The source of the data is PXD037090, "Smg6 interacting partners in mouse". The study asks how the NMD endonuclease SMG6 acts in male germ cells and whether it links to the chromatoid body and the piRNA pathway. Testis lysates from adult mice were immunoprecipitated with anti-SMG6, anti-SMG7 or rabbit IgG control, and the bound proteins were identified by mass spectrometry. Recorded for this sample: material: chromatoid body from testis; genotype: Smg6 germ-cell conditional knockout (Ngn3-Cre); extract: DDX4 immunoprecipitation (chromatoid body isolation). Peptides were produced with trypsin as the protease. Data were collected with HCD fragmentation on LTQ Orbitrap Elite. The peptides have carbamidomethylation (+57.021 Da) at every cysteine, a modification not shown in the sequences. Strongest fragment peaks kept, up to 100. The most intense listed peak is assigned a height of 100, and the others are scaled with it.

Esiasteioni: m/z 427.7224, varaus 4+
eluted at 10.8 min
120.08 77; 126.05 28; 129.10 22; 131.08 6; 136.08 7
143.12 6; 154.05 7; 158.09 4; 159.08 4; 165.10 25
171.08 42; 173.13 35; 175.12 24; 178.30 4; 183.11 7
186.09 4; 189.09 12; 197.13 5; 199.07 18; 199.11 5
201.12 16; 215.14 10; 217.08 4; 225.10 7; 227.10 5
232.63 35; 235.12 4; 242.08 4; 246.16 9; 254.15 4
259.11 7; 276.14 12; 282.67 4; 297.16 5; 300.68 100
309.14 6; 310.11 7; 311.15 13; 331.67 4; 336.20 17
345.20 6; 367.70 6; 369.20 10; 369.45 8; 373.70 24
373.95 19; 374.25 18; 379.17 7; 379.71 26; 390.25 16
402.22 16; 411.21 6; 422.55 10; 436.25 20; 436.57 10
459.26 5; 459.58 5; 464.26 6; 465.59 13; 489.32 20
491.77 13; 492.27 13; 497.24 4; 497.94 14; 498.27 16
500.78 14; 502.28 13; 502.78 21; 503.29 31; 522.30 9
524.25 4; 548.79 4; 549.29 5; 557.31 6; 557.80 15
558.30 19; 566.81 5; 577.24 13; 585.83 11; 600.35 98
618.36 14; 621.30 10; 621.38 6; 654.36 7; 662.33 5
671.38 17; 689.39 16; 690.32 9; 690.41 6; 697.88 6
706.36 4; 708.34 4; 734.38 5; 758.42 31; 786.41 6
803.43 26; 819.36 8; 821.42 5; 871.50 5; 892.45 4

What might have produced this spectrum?
ESPSHGLELSAPEKAR [0.99]

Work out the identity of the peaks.
| m/z | ion |
|---|---|
| 131.08 | internal SA-CO |
| 158.09 | y1-NH3 |
| 159.08 | internal SA |
| 173.13 | internal LS-CO |
| 175.12 | y1 |
| 183.11 | internal LS-H2O |
| 189.09 | a2 |
| 199.07 | b2-H2O |
| 199.11 | internal PE-CO |
| 201.12 | internal LS |
| 217.08 | b2 |
| 225.10 | internal SH |
| 227.10 | internal PE |
| 246.16 | y2 |
| 300.68 | y5 2+ |
| 336.20 | y6 2+ |
| 373.70 | y14 4+ |
| 373.95 | y14 4+ iso1 |
| 374.25 | y3 |
| 379.17 | internal PSHG |
| 379.71 | y7 2+ |
| 436.25 | y8 2+ |
| 436.57 | y12 3+ |
| 465.59 | y13 3+ |
| 491.77 | y9-H2O 2+ |
| 492.27 | y9-NH3 2+ |
| 497.94 | y14 3+ |
| 498.27 | y14 3+ iso1 |
| 500.78 | y9 2+ |
| 503.29 | y4 |
| 577.24 | b6-H2O |
| 585.83 | y11 2+ |
| 600.35 | y5 |
| 621.30 | internal PSHGLE |
| 654.36 | y12 2+ |
| 671.38 | y6 |
| 690.32 | b7-H2O |
| 697.88 | y13 2+ |
| 758.42 | y7 |
| 819.36 | b8-H2O |
| 871.50 | y8 |